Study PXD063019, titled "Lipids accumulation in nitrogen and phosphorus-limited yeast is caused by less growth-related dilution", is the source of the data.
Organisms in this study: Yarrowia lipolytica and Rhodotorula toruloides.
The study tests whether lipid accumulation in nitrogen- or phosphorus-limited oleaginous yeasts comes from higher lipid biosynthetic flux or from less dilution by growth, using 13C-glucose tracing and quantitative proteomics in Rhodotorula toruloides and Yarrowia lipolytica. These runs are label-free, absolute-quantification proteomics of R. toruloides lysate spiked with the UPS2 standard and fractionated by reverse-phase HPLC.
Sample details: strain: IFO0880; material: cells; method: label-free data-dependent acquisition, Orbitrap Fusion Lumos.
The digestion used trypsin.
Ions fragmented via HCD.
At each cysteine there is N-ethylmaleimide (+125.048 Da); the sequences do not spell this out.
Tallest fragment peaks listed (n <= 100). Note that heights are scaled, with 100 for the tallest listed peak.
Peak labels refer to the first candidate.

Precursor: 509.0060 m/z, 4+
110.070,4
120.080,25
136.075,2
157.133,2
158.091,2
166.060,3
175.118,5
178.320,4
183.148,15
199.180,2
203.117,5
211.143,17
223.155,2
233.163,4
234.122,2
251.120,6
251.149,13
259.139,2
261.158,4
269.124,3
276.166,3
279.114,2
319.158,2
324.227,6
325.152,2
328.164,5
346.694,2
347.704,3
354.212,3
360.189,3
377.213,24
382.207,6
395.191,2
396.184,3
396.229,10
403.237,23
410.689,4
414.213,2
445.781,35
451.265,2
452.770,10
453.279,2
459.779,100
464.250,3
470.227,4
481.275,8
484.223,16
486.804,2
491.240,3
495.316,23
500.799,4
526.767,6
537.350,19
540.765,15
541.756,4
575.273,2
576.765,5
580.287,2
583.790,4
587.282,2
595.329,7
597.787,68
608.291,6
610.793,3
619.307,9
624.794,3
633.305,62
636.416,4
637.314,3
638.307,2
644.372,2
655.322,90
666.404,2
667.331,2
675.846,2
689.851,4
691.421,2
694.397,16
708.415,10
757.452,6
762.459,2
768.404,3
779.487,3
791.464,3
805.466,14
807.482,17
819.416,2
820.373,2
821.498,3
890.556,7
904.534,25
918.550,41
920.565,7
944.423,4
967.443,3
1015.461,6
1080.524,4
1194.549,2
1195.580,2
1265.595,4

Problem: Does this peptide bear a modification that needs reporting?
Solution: Negative.

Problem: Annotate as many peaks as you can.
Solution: 655.322 -> y_5; 597.787 -> b_10^2; 633.305 -> b_11^2; 120.080 -> immonium F; 377.213 -> y_3; 484.223 -> b_8^2; 540.765 -> b_9^2; 251.149 -> b_2; 608.291 -> b_5; 251.120 -> int FM-CO; 175.118 -> y_1; 328.164 -> y_5^2; 233.163 -> int FL-CO; 110.070 -> immonium H; 689.851 -> b_12^2; 1080.524 -> b_9; 261.158 -> int FL; 410.689 -> b_7^2; 1265.595 -> b_11; 276.166 -> y_2; 637.314 -> y_5-H2O; 768.404 -> y_6; 624.794 -> b_11-NH3^2; 967.443 -> b_8; 360.189 -> y_3-NH3; 158.091 -> y_1-NH3; 319.158 -> y_5-H2O^2; 279.114 -> int FM; 136.075 -> immonium Y; 223.155 -> a_2; 259.139 -> y_2-NH3; 587.282 -> int PDFLN; 414.213 -> b_3; 820.373 -> b_7

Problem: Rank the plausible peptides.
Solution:
- LHYGHPDFLNAIFMTTR: firm